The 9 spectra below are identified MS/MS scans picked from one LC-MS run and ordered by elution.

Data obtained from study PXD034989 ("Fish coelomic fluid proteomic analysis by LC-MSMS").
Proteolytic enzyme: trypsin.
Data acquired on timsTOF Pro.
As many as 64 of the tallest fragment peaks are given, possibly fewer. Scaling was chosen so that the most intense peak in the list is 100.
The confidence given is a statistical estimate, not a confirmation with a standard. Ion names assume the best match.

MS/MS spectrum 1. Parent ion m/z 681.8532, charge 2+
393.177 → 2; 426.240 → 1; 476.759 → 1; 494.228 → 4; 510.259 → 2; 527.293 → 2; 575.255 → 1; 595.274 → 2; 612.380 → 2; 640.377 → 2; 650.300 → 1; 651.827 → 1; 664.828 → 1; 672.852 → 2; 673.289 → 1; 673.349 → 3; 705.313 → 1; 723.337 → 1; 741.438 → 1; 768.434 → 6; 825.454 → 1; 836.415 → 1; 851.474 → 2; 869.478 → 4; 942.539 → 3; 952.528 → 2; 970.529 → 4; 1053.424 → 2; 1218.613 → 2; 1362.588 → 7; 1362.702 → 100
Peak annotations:
ion	m/z
y3 +MDK	393.18
y4 +T	494.23
y5 +T	595.27
y6 +Q	723.34
y7 +L	836.42
b4	527.29
b5 +L	640.38
b6 +Q	768.43
b7 +T	869.48
b8 +T	970.53
b7-H2O	851.47
b7-H2O²⁺	426.24
b8-H2O²⁺	476.76
a5	612.38
a8	942.54
parent-H2O²⁺	672.85
parent	1362.70
parent-H2O²⁺ isotope	673.35
Assignment: IREQLQTTMDK (0.99)
Theoretical neutral mass: 1361.6973 Da; Share of listed intensity explained: 85%

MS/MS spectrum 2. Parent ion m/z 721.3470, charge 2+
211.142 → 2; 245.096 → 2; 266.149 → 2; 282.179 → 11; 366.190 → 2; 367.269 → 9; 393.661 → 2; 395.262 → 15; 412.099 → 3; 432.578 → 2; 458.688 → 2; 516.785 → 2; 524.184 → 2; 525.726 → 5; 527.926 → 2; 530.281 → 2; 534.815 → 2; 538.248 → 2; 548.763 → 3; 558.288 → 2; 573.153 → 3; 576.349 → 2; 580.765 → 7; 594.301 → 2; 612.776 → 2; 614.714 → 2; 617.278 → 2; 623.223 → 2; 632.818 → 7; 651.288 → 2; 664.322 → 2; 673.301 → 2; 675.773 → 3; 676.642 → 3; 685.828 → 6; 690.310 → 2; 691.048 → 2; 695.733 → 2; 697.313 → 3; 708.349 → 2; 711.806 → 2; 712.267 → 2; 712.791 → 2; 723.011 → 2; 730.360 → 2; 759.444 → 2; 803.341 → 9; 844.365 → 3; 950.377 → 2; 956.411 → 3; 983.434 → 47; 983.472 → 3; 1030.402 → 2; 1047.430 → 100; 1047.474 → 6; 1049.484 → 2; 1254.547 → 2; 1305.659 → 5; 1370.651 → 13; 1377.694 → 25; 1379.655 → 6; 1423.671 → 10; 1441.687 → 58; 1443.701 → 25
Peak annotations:
ion	m/z
y6	803.34
y7 +M(+15.99)	950.38
y8 +P	1047.43
y9²⁺ +I	580.77
y11 +PL	1370.65
y11²⁺	685.83
b3 +APL	282.18
b4 +I	395.26
y6-NH3²⁺	393.66
y8-CH4SO	983.43
y8-NH3	1030.40
y9-CH4SO²⁺	548.76
b9-H2O	1047.47
a4	367.27
parent	1441.69
Assignment: APLIPM(+15.99)EHC(+57.02)TTR (0.90)
Theoretical neutral mass: 1440.6854 Da; Share of listed intensity explained: 62%

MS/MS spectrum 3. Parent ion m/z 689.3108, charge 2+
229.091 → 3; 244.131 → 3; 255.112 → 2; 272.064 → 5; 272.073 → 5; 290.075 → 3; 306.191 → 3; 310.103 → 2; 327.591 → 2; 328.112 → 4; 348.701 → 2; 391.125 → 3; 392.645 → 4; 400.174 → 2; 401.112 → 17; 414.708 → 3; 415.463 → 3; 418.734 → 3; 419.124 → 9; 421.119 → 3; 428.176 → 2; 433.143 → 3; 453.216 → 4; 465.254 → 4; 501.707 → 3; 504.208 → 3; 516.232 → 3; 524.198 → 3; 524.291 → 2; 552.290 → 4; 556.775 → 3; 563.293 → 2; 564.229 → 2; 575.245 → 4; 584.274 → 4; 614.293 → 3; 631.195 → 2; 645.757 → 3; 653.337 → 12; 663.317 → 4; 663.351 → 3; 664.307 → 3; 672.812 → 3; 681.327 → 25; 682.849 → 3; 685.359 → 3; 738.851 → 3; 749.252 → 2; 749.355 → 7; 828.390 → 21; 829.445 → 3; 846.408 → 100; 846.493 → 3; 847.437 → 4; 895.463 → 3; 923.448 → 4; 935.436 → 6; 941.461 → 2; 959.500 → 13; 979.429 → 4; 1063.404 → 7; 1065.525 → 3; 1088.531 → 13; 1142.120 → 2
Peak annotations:
ion	m/z
y6	749.36
y7 +P	846.41
y8 +L	959.50
y9 +E	1088.53
b2 +EC(+57.02)	290.08
b3 +E	419.12
y5-H2O	575.25
y7-H2O	828.39
y7-H2O²⁺	414.71
b2-H2O	272.07
b3-H2O	401.11
b8-NH3	979.43
a3	391.13
PNSE internal	428.18
PRPN internal	465.25
PRPNS internal	552.29
PRPNSE internal	681.33
Assignment: EC(+57.02)ELPRPNSEF (0.90)
Theoretical neutral mass: 1376.6031 Da; Share of listed intensity explained: 61%

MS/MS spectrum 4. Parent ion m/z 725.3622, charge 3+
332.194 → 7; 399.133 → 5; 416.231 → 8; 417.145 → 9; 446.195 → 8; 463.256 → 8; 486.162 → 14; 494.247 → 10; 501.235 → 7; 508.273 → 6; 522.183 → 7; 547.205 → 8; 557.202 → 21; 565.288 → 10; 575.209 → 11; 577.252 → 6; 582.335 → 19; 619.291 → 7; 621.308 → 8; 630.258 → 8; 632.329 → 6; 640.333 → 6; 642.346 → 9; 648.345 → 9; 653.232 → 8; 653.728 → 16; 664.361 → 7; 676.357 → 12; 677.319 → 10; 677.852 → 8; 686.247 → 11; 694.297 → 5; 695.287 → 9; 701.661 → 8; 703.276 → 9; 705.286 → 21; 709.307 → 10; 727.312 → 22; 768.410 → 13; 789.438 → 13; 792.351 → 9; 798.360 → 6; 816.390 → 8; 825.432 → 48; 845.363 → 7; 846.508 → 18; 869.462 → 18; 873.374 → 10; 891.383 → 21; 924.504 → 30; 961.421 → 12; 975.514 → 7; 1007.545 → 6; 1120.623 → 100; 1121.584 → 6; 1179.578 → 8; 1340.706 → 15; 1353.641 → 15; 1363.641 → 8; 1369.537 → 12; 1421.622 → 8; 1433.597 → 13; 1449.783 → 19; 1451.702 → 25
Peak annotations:
ion	m/z
y3 +ANK	332.19
y5 +HI	582.34
y6 +W	768.41
y7 +G	825.43
y8 +V	924.50
y10 +PV	1120.62
y11²⁺ +Y	642.35
y12 +G	1340.71
b5	522.18
b9	891.38
b4-H2O	417.15
b6-H2O	575.21
b7-H2O	703.28
b9-H2O	873.37
GWHI internal	494.25
PVVGWH internal	676.36
Assignment: EGTM(+15.99)SAQLGYPVVGWHIANK (0.90)
Theoretical neutral mass: 2173.0626 Da; Share of listed intensity explained: 40%

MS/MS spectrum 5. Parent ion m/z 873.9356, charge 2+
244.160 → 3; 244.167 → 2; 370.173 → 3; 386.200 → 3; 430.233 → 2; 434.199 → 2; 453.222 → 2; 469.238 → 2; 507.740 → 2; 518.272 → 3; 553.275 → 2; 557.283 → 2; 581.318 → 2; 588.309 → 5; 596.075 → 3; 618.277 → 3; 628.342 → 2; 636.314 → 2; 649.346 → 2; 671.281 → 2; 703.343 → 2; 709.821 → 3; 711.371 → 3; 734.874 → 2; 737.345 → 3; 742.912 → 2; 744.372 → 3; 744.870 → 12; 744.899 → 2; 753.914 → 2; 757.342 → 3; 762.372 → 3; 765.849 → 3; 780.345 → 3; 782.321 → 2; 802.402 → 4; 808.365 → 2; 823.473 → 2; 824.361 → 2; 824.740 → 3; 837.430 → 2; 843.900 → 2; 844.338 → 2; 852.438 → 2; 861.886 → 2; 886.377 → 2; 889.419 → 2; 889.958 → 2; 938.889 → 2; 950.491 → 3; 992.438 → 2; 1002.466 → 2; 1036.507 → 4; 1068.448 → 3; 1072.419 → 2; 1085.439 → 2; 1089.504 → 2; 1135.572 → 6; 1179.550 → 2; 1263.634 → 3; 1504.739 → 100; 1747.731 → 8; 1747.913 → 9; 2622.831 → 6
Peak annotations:
ion	m/z
y2 +PK	244.17
y5 +AWS	588.31
y7 +DV	802.40
y9 +SF	1036.51
y10 +V	1135.57
y11 +Q	1263.63
y14 +PGS	1504.74
b7	711.37
y14-NH3²⁺	744.37
PGSQ internal	370.17
PGSQV internal	469.24
Assignment: EIPGSQVSFDVAWSPK (0.90)
Theoretical neutral mass: 1745.8625 Da; Share of listed intensity explained: 48%

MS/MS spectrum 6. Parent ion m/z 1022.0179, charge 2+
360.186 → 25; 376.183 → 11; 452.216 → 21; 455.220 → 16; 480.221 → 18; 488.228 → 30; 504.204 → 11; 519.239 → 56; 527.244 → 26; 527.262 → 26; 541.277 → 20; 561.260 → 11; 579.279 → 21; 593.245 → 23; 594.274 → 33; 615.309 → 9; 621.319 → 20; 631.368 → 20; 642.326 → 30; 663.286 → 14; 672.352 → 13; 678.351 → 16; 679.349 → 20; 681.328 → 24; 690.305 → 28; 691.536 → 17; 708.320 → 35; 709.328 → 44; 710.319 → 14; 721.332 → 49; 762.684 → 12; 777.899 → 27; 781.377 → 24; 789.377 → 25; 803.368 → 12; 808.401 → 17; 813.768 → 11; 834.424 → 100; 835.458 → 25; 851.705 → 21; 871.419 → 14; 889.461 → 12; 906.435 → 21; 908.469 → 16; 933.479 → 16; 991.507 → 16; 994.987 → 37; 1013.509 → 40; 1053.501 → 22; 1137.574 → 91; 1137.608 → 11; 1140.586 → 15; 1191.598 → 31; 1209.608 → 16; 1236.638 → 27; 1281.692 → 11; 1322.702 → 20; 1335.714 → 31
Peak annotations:
ion	m/z
y4	519.24
y6 +TT	721.33
y7 +I	834.42
y8 +V	933.48
y10 +FG	1137.57
y11 +V	1236.64
y12 +V	1335.71
b5	488.23
b7 +GY	708.32
b12	1209.61
b13 +I	1322.70
b6-H2O	527.24
b7-H2O	690.31
b8-H2O	789.38
b12-H2O	1191.60
parent-NH3²⁺	1013.51
Assignment: EVTGTGYVVFGVITTENEK (0.90)
Theoretical neutral mass: 2042.0208 Da; Share of listed intensity explained: 44%

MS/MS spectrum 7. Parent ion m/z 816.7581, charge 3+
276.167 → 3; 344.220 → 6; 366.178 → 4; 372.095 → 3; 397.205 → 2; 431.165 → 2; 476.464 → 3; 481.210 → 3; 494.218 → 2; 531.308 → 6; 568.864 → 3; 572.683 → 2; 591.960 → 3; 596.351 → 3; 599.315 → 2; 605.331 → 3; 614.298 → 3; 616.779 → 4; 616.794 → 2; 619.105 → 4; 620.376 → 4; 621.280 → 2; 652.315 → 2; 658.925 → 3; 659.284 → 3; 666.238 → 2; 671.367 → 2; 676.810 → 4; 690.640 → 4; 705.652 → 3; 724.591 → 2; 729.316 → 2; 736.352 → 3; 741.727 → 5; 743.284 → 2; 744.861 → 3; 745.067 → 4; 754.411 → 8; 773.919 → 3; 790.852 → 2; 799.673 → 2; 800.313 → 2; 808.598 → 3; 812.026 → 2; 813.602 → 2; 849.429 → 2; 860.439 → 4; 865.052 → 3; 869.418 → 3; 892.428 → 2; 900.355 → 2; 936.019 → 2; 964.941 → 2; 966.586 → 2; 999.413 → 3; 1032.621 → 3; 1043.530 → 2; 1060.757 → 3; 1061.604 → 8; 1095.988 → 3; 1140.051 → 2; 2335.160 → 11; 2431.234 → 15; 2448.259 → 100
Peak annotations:
ion	m/z
y6	754.41
y9 +PPL	1061.60
y9²⁺	531.31
y20	2335.16
b3 +IDH	366.18
b4 +D	481.21
b8	900.36
b9 +V	999.41
b11-H2O²⁺	621.28
parent	2448.26
Assignment: IDHDTC(+57.02)GTVIFKPPLPISYFK (0.90)
Theoretical neutral mass: 2447.2559 Da; Share of listed intensity explained: 47%

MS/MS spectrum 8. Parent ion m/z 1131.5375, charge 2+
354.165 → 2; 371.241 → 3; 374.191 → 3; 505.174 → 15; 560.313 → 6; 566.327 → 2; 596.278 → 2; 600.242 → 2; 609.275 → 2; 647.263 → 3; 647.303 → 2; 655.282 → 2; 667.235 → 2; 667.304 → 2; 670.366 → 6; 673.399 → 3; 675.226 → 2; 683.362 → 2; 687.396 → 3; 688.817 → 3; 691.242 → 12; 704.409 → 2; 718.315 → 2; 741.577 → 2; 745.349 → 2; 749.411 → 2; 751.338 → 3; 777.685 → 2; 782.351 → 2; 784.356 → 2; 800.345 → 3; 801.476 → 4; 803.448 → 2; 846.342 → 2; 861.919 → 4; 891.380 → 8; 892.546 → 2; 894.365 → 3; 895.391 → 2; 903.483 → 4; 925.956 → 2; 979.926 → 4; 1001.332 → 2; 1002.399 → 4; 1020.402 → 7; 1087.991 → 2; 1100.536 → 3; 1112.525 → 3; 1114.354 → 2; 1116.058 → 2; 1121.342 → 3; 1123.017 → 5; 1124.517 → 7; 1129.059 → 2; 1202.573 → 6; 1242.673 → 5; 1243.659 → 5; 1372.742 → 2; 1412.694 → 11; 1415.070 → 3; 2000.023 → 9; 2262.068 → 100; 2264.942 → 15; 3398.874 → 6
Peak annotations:
ion	m/z
y5	560.31
y6 +I	673.40
y8 +TE	903.48
y11 +PEL	1242.67
b4	505.17
b5 +W	691.24
b7 +SI	891.38
b8 +E	1020.40
b8-H2O	1002.40
parent-NH3²⁺	1123.02
parent	2262.07
Assignment: TNEC(+57.02)WSIEPELTEILANSR (0.90)
Theoretical neutral mass: 2261.0634 Da; Share of listed intensity explained: 49%

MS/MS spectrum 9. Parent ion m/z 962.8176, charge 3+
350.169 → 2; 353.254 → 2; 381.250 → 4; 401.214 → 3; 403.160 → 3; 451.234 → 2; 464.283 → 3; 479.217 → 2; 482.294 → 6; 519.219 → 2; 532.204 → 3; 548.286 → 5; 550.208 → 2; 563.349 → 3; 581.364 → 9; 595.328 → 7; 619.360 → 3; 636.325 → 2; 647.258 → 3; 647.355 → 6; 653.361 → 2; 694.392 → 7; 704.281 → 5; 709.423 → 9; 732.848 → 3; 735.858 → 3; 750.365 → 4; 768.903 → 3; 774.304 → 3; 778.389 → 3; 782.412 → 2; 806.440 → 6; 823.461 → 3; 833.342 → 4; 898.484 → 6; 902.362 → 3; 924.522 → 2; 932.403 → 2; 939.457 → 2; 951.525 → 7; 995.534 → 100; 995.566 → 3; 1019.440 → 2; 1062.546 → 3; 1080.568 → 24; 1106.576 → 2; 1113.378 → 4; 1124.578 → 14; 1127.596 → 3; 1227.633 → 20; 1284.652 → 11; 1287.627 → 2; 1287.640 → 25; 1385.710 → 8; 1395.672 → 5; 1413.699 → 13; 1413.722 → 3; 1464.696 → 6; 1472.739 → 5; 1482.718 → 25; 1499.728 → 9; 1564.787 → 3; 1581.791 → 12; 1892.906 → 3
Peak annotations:
ion	m/z
y5	595.33
y6 +V	694.39
y8 +GF	898.48
y9 +P	995.53
y10 +E	1124.58
y11 +Y	1287.64
b4	381.25
b5 +T	482.29
b6 +V	581.36
b7 +Q	709.42
b8 +N	823.46
b9 +Q	951.53
b10 +E	1080.57
b11 +F	1227.63
b12 +G	1284.65
b13 +E	1413.70
y10-H2O	1106.58
b5-H2O	464.28
b6-H2O	563.35
b8-NH3	806.44
b10-H2O	1062.55
b13-H2O	1395.67
b14-H2O	1482.72
b15-H2O	1581.79
a4	353.25
a13	1385.71
SVY internal	350.17
PGFV internal	401.21
GFVF internal	451.23
NQEF internal	519.22
PGFVF internal	548.29
PGFVFV internal	647.36
PLTVQN internal	653.36
Assignment: IGPLTVQNQEFGESVYEPGFVFVMAK (0.99)
Theoretical neutral mass: 2885.4310 Da; Share of listed intensity explained: 78%